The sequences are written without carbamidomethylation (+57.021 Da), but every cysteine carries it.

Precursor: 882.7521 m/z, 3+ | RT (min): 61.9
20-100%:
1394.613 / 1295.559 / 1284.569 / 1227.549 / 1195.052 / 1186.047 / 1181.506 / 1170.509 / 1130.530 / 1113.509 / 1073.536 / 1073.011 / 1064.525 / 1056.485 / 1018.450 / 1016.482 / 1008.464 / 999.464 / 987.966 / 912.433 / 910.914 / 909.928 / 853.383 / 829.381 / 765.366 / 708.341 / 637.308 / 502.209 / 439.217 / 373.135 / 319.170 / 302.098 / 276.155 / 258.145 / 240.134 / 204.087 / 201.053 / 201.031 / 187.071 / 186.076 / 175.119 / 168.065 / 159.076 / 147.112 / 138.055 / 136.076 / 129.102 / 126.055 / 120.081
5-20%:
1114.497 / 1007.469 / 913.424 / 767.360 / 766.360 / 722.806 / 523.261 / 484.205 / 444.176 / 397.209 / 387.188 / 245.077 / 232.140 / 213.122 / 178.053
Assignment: TGVEDLGGVLGGGKNEASDENKQDEK (prob. 0.90)
PTMs: none
Chemical formula: C107H176N32O46
Monoisotopic mass: 2645.2416 Da
Precursor error: -2.7 ppm
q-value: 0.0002
Source protein: Alpha-glucosidase (GEV33_013334, A0A8J6H7U9)
Position in protein: 3406-3431
Observed mass: 2645.234 Da
Stretches of unproven order: T1-G2, G8-V9, G11-K22, Q23-D24
Ions assigned: 129.102: y1-H2O; 147.112: y1; 159.076: b2; 240.134: b3-H2O; 258.145: b3; 276.155: y2; 373.135: internal QDE; 387.188: b4; 484.205: b5-H2O; 502.209: b5; 853.383: y16++; 909.928: y17++; 987.966: y19++; 1007.469: y20-H2O++; 1016.482: y20++; 1064.525: b22++; 1073.011: y21++; 1130.530: y22++; 1186.047: b24++; 1195.052: y23++

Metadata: Sample organism: Tenebrio molitor. Sample details: material: ovary; time: 1 days post-eclosion. The enzyme used for digestion was trypsin. Recorded with HCD fragmentation (instrument: Q Exactive HF).